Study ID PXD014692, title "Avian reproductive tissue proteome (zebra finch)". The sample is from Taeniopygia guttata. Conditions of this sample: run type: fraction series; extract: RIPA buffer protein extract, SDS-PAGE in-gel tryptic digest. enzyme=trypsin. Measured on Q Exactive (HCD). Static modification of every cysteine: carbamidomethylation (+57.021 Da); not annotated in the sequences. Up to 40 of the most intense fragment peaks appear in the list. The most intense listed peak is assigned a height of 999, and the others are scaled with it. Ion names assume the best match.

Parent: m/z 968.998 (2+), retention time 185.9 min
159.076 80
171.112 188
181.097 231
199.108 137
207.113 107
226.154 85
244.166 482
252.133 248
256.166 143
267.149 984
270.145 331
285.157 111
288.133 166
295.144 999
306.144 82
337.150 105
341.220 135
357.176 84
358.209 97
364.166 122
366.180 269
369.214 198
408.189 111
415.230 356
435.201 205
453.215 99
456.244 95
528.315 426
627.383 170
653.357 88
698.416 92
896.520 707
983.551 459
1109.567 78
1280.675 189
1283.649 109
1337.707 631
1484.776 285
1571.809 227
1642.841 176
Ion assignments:
- 295.144: b2
- 267.149: a2
- 896.520: y9
- 1337.707: y14
- 244.166: y2
- 983.551: y10
- 528.315: y5
- 415.230: y4
- 270.145: internal PTA
- 1484.776: y15
- 366.180: b3
- 252.133: internal PTA-H2O
- 181.097: internal PT-H2O
- 1571.809: y16
- 435.201: b4-H2O
- 369.214: internal PTAV
- 1280.675: y13
- 171.112: internal AV
- 1642.841: y17
- 627.383: y6
- 288.133: internal FAS-H2O
- 199.108: internal PT
- 341.220: internal AVLG
- 285.157: internal LGN
- 453.215: b4
- 358.209: y3
- 698.416: y7
- 226.154: y2-H2O
- 357.176: internal SPTA
- 306.144: internal FAS
- 159.076: internal AS
First choice: FFASFGN[-17.0265]LSSPTAVLGNPK
Confidence: likely, 70%
Other possibilities: none close
Measured neutral mass: 1935.981 Da